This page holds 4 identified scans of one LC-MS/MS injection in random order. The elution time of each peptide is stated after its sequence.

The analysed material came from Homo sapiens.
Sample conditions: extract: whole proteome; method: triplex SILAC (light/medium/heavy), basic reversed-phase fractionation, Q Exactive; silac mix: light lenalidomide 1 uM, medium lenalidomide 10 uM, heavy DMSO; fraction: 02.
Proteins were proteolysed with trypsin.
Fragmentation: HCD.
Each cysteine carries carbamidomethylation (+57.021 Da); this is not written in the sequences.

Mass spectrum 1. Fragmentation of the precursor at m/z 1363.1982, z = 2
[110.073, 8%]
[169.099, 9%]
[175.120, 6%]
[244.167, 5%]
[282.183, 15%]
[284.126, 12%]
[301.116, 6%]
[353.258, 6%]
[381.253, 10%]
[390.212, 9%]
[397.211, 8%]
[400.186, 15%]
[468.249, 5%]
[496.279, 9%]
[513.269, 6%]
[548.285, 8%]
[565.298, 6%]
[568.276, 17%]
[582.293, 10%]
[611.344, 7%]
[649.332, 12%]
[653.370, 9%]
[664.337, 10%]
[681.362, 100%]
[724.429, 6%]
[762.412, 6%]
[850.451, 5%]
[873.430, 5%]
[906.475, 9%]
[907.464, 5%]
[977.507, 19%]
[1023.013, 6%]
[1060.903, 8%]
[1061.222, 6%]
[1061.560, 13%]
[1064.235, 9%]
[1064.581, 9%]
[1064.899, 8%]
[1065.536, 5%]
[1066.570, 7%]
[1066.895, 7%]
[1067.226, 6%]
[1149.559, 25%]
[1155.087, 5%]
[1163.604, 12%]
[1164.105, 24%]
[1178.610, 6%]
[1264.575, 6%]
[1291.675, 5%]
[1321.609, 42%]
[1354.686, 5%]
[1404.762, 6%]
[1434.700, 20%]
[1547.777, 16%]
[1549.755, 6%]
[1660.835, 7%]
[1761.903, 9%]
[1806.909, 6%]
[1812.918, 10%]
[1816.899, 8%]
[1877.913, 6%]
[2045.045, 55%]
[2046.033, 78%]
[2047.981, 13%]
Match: VGQDPALPADTLLLGDGDAGSLTSASQR
Estimated probability: 0.99
Runners-up: -
Labelled peaks: 175.12 is y(1), 390.21 is y(3), 548.29 is y(5), 649.33 is y(6), 762.41 is y(7), 906.48 is y(9), 977.51 is y(10), 1149.56 is y(12), 1264.58 is y(13), 1321.61 is y(14), 1434.70 is y(15), 1547.78 is y(16), 1660.84 is y(17), 1761.90 is y(18), 2045.05 is y(21), 1023.01 is y(21)²⁺, 1163.60 is y(24)²⁺, 400.19 is b(4), 568.28 is b(6), 681.36 is b(7), 1065.54 is b(11), 1178.61 is b(12), 1291.68 is b(13), 1404.76 is b(14), 1155.09 is y(24)-NH3²⁺, 664.34 is b(7)-NH3, 653.37 is a(7), 1354.69 is parent-NH3²⁺, 169.10 is int. PA, 282.18 is int. PAL, 284.13 is int. DPA, 301.12 is int. GQD, 397.21 is int. DPAL, 565.30 is int. PALPAD, 611.34 is int. PADTLL, 1164.11 is y(24)²⁺ isotope, 2046.03 is y(21) isotope
RT: 80.7 min

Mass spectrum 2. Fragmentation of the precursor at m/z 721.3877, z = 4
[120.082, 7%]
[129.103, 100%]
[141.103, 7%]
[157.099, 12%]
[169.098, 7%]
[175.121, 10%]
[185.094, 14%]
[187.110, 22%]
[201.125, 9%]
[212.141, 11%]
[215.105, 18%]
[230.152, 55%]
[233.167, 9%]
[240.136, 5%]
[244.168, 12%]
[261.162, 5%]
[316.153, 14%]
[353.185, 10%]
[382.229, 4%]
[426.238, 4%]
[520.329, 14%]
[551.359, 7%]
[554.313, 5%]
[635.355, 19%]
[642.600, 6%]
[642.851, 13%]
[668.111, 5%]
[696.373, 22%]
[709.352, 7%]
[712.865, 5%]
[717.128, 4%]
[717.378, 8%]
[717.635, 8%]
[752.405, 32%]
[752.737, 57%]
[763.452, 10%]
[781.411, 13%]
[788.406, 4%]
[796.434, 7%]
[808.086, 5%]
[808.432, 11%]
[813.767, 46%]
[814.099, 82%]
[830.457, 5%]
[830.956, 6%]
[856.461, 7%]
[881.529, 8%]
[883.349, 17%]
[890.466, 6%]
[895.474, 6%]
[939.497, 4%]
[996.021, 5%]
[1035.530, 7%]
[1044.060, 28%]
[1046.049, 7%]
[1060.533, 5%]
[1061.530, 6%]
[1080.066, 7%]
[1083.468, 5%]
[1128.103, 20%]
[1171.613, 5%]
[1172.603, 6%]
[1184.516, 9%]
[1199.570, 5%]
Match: DVTKPSPAPNTDRPISLSNEKDFVVR
Estimated probability: 0.99
Runners-up: -
Labelled peaks: 175.12 is y(1), 520.33 is y(4), 635.36 is y(5), 763.45 is y(6), 382.23 is y(6)²⁺, 830.46 is y(14)²⁺, 1044.06 is y(18)²⁺, 696.37 is y(18)³⁺, 1128.10 is y(20)²⁺, 1171.61 is y(21)²⁺, 781.41 is y(21)³⁺, 813.77 is y(22)³⁺, 856.46 is y(23)³⁺, 642.60 is y(23)⁴⁺, 215.11 is b(2), 316.15 is b(3), 796.43 is b(8), 895.47 is b(17)²⁺, 996.02 is b(19)²⁺, 1060.53 is b(20)²⁺, 788.41 is b(22)³⁺, 1035.53 is y(18)-NH3²⁺, 426.24 is b(4)-H2O, 187.11 is a(2), 717.13 is parent-NH3⁴⁺, 353.19 is int. PSPA, 120.08 is imm(F), 642.85 is y(23)⁴⁺ isotope, 717.38 is parent-NH3⁴⁺ isotope, 717.64 is parent-NH3⁴⁺ 2nd isotope, 814.10 is y(22)³⁺ isotope, 830.96 is y(14)²⁺ isotope
RT: 50.6 min

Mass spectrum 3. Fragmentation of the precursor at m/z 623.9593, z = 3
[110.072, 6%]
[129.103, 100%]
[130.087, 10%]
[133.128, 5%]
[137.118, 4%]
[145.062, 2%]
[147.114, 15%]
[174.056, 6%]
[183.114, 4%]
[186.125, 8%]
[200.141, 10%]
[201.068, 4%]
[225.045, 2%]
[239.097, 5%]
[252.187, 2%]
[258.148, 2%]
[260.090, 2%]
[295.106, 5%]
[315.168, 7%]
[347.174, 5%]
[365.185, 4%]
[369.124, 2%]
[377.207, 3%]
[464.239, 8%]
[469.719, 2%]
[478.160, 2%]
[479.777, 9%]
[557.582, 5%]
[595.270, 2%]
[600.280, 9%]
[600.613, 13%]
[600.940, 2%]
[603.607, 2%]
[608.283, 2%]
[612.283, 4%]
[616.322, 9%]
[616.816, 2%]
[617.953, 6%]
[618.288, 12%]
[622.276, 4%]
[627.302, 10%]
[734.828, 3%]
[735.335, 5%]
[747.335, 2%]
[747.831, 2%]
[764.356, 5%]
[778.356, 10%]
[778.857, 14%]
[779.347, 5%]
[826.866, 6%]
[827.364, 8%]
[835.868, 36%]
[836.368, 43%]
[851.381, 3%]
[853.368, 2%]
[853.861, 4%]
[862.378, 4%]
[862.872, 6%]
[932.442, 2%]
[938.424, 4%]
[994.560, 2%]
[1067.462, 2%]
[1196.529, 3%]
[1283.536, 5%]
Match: AKDSGKSEESSHYSTEK
Estimated probability: 0.99
Runners-up: -
Labelled peaks: 147.11 is y(1), 377.21 is y(3), 464.24 is y(4), 627.30 is y(5), 764.36 is y(6), 851.38 is y(7), 938.42 is y(8), 469.72 is y(8)²⁺, 1067.46 is y(9), 1196.53 is y(10), 1283.54 is y(11), 734.83 is y(13)²⁺, 778.36 is y(14)²⁺, 835.87 is y(15)²⁺, 557.58 is y(15)³⁺, 600.28 is y(16)³⁺, 200.14 is b(2), 315.17 is b(3), 932.44 is b(9), 622.28 is b(12)²⁺, 747.34 is b(14)²⁺, 862.38 is b(16)²⁺, 129.10 is y(1)-H2O, 130.09 is y(1)-NH3, 258.15 is y(2)-H2O, 826.87 is y(15)-H2O²⁺, 827.36 is y(15)-NH3²⁺, 183.11 is b(2)-NH3, 853.37 is b(16)-H2O²⁺, 853.86 is b(16)-NH3²⁺, 617.95 is parent-H2O³⁺, 618.29 is parent-NH3³⁺, 260.09 is int. DSG, 110.07 is imm(H), 600.61 is y(16)³⁺ isotope, 735.34 is y(13)²⁺ isotope, 747.83 is b(14)²⁺ isotope, 778.86 is y(14)²⁺ isotope, 836.37 is y(15)²⁺ isotope
RT: 11.2 min

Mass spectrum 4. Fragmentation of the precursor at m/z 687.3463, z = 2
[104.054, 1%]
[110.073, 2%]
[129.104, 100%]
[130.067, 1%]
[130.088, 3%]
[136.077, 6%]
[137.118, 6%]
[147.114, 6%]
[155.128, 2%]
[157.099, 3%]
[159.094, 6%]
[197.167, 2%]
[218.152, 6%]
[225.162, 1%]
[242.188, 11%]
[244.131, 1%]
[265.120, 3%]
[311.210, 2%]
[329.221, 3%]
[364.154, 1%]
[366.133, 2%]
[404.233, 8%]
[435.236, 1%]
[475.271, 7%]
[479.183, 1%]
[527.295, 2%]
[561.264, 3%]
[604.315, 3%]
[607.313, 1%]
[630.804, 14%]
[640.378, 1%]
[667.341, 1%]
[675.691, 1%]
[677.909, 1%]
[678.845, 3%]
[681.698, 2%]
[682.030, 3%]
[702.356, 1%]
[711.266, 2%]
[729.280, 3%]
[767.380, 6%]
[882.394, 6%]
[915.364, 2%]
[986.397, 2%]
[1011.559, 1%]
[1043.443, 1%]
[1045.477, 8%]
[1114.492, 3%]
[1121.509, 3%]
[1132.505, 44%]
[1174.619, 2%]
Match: IKSYDYEAWAK
Estimated probability: 0.99
Runners-up: -
Labelled peaks: 147.11 is y(1), 218.15 is y(2), 404.23 is y(3), 475.27 is y(4), 604.32 is y(5), 767.38 is y(6), 1045.48 is y(8), 1132.51 is y(9), 630.80 is y(10)²⁺, 242.19 is b(2), 329.22 is b(3), 607.31 is b(5), 129.10 is y(1)-H2O, 130.09 is y(1)-NH3, 1114.49 is y(9)-H2O, 225.16 is b(2)-NH3, 311.21 is b(3)-H2O, 364.15 is int. YEA, 366.13 is int. SYD, 479.18 is int. DYEA, 136.08 is imm(Y), 159.09 is imm(W)
RT: 43.0 min